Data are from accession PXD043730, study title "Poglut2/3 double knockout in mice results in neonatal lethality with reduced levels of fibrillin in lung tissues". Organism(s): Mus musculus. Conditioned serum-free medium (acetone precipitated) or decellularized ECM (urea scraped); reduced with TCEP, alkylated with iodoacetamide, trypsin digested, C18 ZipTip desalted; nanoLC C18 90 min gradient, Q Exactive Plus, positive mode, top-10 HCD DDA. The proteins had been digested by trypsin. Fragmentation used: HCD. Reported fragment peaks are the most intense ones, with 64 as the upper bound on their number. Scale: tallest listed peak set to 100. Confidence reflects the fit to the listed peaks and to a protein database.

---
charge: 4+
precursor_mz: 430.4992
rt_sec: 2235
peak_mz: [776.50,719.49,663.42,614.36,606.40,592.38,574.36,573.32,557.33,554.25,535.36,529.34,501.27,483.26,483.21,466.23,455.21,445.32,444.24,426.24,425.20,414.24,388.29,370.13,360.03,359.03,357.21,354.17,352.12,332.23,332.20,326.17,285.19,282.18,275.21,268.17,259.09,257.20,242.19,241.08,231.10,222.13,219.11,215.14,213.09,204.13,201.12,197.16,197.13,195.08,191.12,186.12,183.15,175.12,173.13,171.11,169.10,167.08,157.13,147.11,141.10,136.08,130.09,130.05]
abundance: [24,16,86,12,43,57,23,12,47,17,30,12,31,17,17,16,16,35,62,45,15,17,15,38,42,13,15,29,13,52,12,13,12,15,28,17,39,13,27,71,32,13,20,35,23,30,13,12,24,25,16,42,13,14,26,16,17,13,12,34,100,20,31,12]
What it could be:
  [Carbamidomethyl]-KVESLQEEIAFLKK, probability 55%
  K[Carbamidomethyl]VESLQEEIAFLKK, probability 35%
Protein match: Vimentin (Vim, P20152)
Position in protein: 223-236
Taxon: Mus musculus
What each peak is (best match): y1-NH3 = 130.09, y1 = 147.11, b1 = 186.12, a2 = 257.20, b2-NH3 = 268.17, y2 = 275.21, b2 = 285.19, internal IAF = 332.20, y3 = 388.29, b3 = 414.24, p-NH3⁴⁺ = 426.24, b4-H2O = 483.26, b4 = 501.27, y4 = 535.36, y5 = 606.40, b5 = 614.36, y6 = 719.49